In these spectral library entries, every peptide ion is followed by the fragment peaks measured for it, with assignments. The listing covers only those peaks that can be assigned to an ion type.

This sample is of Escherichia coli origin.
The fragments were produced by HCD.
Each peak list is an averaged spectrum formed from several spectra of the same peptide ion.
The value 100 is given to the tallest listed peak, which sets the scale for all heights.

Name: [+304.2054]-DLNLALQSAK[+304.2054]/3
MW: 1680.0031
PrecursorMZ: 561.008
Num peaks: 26
101.072 14 imm Q
157.134 7 int. LA-CO
185.130 4 int. LA
198.089 5 int. QS-H2O
216.099 3 int. QS
228.135 5 int. LN
242.151 8 int. LQ
305.211 11 intact tag
360.221 8 y4-H2O++
420.239 33 b1
451.318 39 y1
522.356 20 y2
533.324 17 b2
609.388 32 y3
619.372 5 a3
647.367 100 b3
719.436 4 y4-H2O
720.422 11 y4-NH3
732.457 9 a4
737.448 9 y4
760.452 36 b4
803.492 4 a5
814.464 3 b5-NH3
831.489 45 b5
850.531 5 y5
944.573 6 b6
Probability correct: 99%

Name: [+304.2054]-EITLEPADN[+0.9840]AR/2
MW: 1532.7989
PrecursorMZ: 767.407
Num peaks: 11
158.093 13 y1-NH3
175.120 64 y1
246.157 100 y2
305.210 26 intact tag
361.184 25 y3
434.254 57 b1
547.339 15 b2
644.303 33 y6
890.517 16 b5
987.476 14 y9
1100.554 16 y10
Probability correct: 99%

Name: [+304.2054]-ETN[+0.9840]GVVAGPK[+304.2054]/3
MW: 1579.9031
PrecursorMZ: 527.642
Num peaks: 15
102.056 15 imm E
274.689 74 y2++
303.199 18 y3++
305.211 44 intact tag
434.253 35 b1
451.318 100 y1
535.305 12 b2
548.371 44 y2
605.396 34 y3
650.330 25 b3
676.429 18 y4
707.354 72 b4
778.427 22 a5
806.422 74 b5
905.482 15 b6
Probability correct: 99%

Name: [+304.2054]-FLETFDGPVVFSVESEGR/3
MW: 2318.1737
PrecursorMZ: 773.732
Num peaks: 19
102.056 41 imm E
158.093 27 y1-NH3
175.120 69 y1
232.142 55 y2
254.151 16 int. GPV
305.211 41 intact tag
448.219 42 y4
452.279 67 b1
565.367 37 b2
577.262 38 y5
676.327 34 y6
694.411 49 b3
763.363 74 y7
777.447 23 b4-H2O
795.457 26 b4
910.432 100 y8
1009.502 49 y9
1057.556 36 b6
1114.577 75 b7
Probability correct: 99%